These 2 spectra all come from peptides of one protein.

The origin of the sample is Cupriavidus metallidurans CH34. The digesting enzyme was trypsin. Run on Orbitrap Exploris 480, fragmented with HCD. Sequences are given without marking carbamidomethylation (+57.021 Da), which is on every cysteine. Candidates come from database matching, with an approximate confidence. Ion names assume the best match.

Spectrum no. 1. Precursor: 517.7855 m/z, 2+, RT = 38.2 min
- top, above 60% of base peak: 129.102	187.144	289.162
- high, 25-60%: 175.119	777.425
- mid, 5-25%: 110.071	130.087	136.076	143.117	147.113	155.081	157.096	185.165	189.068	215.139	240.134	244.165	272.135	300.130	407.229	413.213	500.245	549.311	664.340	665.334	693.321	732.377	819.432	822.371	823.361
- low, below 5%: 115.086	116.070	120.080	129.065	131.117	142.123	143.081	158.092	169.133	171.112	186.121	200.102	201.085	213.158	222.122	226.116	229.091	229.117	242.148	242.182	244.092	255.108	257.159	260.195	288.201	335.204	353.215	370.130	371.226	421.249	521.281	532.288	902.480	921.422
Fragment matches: 175.119 = y1 | 421.249 = y3 | 549.311 = y4 | 664.340 = y5 | 777.425 = y6 | 371.226 = b3 | 158.092 = y1-NH3 | 257.159 = y2-NH3 | 532.288 = y4-NH3 | 240.134 = b2-H2O | 353.215 = b3-H2O | 120.080 = imm. F
Proposed sequence: EKLDQFVR
Confidence: 0.99
Next best: none close

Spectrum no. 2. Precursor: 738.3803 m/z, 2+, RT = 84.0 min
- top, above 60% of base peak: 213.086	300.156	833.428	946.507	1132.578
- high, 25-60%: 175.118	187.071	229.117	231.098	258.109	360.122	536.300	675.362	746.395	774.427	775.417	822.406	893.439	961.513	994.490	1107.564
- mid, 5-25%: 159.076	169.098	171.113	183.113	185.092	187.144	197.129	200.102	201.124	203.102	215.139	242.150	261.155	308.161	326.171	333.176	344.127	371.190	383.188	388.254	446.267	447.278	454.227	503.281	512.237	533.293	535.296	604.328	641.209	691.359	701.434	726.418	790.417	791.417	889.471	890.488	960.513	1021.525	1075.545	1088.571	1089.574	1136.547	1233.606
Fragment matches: 175.118 = y1 | 533.293 = y4 | 604.328 = y5 | 675.362 = y6 | 746.395 = y7 | 833.428 = y8 | 946.507 = y9 | 1075.545 = y10 | 1132.578 = y11 | 231.098 = b2 | 213.086 = b2-H2O | 326.171 = b3-H2O | 383.188 = b4-H2O | 512.237 = b5-H2O | 203.102 = a2 | 300.156 = int(IGE)
Proposed sequence: ETIGEISAAAQVMR
Confidence: 0.99
Next best: none close

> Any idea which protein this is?
Anthranilate phosphoribosyltransferase (trpD, Q1LIH4).

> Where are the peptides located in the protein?
ETIGEISAAAQVMR (52-65), EKLDQFVR (329-336).

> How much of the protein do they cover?
6% coverage, from 22 of 342 residues.